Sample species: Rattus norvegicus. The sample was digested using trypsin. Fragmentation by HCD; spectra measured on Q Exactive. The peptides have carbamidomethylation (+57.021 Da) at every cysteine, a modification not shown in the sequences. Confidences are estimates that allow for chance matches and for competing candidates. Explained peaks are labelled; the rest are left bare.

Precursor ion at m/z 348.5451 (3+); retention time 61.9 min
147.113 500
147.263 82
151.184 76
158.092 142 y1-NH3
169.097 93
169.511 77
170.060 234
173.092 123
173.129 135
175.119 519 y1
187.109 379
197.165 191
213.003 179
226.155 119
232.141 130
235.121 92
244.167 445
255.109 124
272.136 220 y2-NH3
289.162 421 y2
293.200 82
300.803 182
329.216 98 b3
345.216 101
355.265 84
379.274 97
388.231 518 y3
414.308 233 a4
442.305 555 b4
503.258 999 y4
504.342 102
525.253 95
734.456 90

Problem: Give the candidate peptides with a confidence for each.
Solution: KLSLVDVNR
Est. probability: 99%

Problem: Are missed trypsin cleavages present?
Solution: The sequence shows 1: after K1.

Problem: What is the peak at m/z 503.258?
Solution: What appears at m/z 503.258 is y4, namely the last 4 residues (DVNR), charge 1+.

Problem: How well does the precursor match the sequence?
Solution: The theoretical value, m/z 348.5451, yields a relative error of 0.0 ppm.